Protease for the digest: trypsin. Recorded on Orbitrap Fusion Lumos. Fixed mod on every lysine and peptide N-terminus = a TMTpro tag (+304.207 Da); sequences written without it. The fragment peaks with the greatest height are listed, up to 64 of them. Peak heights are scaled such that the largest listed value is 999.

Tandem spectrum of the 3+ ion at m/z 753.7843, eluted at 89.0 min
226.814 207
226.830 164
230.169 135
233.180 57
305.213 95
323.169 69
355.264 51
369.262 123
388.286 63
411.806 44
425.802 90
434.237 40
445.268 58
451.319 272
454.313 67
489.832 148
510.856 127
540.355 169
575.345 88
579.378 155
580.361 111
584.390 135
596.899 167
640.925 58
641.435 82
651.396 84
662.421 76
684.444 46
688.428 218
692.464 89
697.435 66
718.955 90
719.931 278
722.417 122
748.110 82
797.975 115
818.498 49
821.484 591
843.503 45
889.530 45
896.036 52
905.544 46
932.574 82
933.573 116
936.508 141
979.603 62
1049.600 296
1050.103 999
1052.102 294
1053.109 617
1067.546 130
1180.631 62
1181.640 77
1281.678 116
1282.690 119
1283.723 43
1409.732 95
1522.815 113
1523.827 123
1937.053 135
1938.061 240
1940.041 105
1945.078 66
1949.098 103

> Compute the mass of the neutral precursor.
2258.331 Da, which is the difference m/z − 1.00728 multiplied by 3.

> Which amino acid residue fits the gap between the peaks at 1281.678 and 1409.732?
Measured gap 128.054 versus residue mass 128.059: a match to glutamine (Q).

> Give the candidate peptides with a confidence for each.
1. KLQTLMDVGLTYIR | 99%

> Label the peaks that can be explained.
305.213 is tag ion, 369.262 is b1^2+, 425.802 is b2^2+, 434.237 is y3-NH3, 489.832 is b3^2+, 540.355 is b4^2+, 596.899 is b5^2+, 662.421 is b6^2+, 719.931 is b7^2+, 722.417 is y6, 748.110 is precursor-NH3^3+, 797.975 is b9^2+, 821.484 is y7, 896.036 is b11-H2O^2+, 936.508 is y8, 1067.546 is y9, 1180.631 is y10, 1181.640 is y10 M+1, 1281.678 is y11, 1282.690 is y11 M+1, 1409.732 is y12, 1522.815 is y13, 1523.827 is y13 M+1
Probable second peptide in the scan: GVNLPGVSIALPALAEK (3+), giving 451.319 is y1, 575.345 is b3, 580.361 is y2, 651.396 is y3, 688.428 is b4, 932.574 is y6